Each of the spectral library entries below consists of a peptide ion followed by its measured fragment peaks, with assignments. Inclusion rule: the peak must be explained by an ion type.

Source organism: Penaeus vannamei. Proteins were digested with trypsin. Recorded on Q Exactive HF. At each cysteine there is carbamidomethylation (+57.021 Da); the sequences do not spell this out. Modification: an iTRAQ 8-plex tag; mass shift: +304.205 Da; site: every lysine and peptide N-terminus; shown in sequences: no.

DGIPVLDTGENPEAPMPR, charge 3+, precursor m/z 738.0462
* 590.343 -> 100 b_3
* 175.119 -> 66 y_1
* 797.396 -> 54 y_7
* 420.237 -> 44 b_1
* 500.264 -> 33 y_4
* 786.465 -> 32 b_5
* 571.302 -> 30 y_5
* 477.257 -> 29 b_2
* 562.349 -> 27 a_3
* 911.439 -> 18 y_8
* 102.055 -> 17 imm. E
* 425.238 -> 14 int PVLD
* 272.172 -> 14 y_2
* 1097.514 -> 12 y_10
* 399.199 -> 11 y_7++
* 700.342 -> 10 y_6
Chance of being right: 0.99

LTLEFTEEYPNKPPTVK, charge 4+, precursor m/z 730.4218
* 136.076 -> 100 imm. Y
* 744.970 -> 88 y_8++
* 761.471 -> 79 b_4
* 845.538 -> 77 y_5
* 259.093 -> 71 int EE
* 451.315 -> 66 y_1
* 423.272 -> 56 y_5++
* 418.294 -> 52 b_1
* 305.210 -> 42 intact tag
* 102.055 -> 35 imm. E
* 632.430 -> 30 b_3
* 908.539 -> 30 b_5
* 1267.669 -> 30 b_8
* 519.342 -> 28 b_2
* 644.404 -> 27 int PNK
* 748.487 -> 24 y_4
* 826.502 -> 18 y_9++
* 501.335 -> 15 b_2-H2O
* 1138.636 -> 13 b_7
* 550.386 -> 13 y_2
* 1009.593 -> 12 b_6
* 991.580 -> 12 b_6-H2O
* 231.096 -> 10 int TE
Chance of being right: 0.99